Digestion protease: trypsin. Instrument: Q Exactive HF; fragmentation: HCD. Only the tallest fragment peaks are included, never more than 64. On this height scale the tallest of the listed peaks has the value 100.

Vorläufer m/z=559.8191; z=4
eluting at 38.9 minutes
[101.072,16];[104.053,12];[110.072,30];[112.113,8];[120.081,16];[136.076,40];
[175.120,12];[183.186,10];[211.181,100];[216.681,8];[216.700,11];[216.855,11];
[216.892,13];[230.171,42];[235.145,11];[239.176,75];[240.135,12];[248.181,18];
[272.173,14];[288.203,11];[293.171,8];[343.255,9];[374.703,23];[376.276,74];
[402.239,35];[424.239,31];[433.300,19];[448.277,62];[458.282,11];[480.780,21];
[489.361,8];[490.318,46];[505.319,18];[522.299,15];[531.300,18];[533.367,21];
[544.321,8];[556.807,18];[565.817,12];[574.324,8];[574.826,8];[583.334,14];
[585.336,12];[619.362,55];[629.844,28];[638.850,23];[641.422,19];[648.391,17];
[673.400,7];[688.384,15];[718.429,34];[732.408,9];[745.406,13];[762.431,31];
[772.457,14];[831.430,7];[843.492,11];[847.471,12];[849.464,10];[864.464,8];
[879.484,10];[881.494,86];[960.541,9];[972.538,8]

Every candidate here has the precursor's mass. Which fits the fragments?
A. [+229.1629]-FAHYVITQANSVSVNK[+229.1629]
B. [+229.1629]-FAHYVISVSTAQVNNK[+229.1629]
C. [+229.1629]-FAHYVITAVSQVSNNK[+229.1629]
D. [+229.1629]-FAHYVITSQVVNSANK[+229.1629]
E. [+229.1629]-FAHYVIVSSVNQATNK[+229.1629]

D, i.e. [+229.1629]-FAHYVITSQVVNSANK[+229.1629].

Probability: 0.99
Matched peaks: imm(Q) at 101.072, imm(H) at 110.072, imm(F) at 120.081, imm(Y) at 136.076, whole tag at 230.171, b3 2+ at 293.171, b4 2+ at 374.703, y1 at 376.276, b5 2+ at 424.239, b2 at 448.277, b6 2+ at 480.780, y2 at 490.318, b7-H2O 2+ at 522.299, b7 2+ at 531.300, y3-NH3 at 544.321, b8-H2O 2+ at 565.817, b8 2+ at 574.826, b3 at 585.336, b9-H2O 2+ at 629.844, b9 2+ at 638.850, y4 at 648.391, b10 2+ at 688.384, y5-NH3 at 745.406, y5 at 762.431, y6-H2O at 843.492, b5 at 847.471, b6 at 960.541